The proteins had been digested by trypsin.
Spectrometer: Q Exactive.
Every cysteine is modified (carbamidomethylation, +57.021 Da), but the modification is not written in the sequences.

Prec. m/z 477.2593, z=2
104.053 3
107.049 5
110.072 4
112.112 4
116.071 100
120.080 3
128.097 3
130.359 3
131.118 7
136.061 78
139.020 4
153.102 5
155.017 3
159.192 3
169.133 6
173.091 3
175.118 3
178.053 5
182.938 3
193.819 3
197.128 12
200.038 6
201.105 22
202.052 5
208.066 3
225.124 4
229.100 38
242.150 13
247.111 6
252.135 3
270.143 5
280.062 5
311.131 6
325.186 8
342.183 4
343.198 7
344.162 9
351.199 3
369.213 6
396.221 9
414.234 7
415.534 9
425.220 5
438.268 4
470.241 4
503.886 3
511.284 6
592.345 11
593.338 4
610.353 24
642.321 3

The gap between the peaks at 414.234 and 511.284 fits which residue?
The difference is 97.050, which corresponds to proline (P), residue mass 97.053.

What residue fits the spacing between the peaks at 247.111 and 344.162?
Between the peaks lies a gap of 97.051, matching proline (P), for which the residue mass is 97.053.

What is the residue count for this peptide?
The peptide is 9 residues long.

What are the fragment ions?
| m/z | ion |
|---|---|
| 116.071 | y1 +P |
| 247.111 | y2 +M |
| 344.162 | y3 +P |
| 242.150 | b2 +LQ |
| 343.198 | b3 +T |
| 414.234 | b4 +A |
| 511.284 | b5 +P |
| 610.353 | b6 +V |
| 229.100 | y2-H2O |
| 425.220 | y4-H2O |
| 225.124 | b2-NH3 |
| 325.186 | b3-H2O |
| 396.221 | b4-H2O |
| 592.345 | b6-H2O |
| 169.133 | internal-PV-CO |
| 173.091 | internal-TA |
| 197.128 | internal-PV |
| 252.135 | internal-TAP-H2O |
| 270.143 | internal-TAP |
| 369.213 | internal-TAPV |
| 104.053 | immonium M |

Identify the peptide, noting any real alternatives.
LQTAPVPMP
Reliability: 0.99

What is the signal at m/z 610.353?
Assignment for m/z 610.353: b6, i.e. the first 6 residues (LQTAPV), charge 1+.

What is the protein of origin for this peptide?
Microtubule-associated protein tau (MAPT, P10636), residues 560 to 568.